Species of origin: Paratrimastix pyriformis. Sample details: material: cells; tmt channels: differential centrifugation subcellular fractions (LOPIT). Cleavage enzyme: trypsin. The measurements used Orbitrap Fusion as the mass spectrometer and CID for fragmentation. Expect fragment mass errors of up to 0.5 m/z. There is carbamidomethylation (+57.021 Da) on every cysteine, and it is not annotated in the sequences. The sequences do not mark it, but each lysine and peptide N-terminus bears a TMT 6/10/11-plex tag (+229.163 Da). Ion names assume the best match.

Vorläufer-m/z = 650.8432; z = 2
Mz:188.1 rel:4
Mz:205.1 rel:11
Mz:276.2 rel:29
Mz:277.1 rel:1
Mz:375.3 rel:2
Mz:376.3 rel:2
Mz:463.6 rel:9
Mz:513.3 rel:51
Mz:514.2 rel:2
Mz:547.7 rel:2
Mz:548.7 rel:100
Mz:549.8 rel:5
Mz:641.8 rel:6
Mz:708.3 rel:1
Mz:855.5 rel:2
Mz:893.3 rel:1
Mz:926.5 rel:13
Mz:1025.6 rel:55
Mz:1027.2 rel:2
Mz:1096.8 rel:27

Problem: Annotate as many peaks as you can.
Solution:
188.1	y1-NH3
205.1	y1
276.2	y2
375.3	y3
641.8	prec-H2O 2+
855.5	b5
926.5	b6
1025.6	b7
1096.8	b8

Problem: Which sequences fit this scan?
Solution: VTYDFAVAW, probability 99%

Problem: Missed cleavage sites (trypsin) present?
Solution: Count: 0.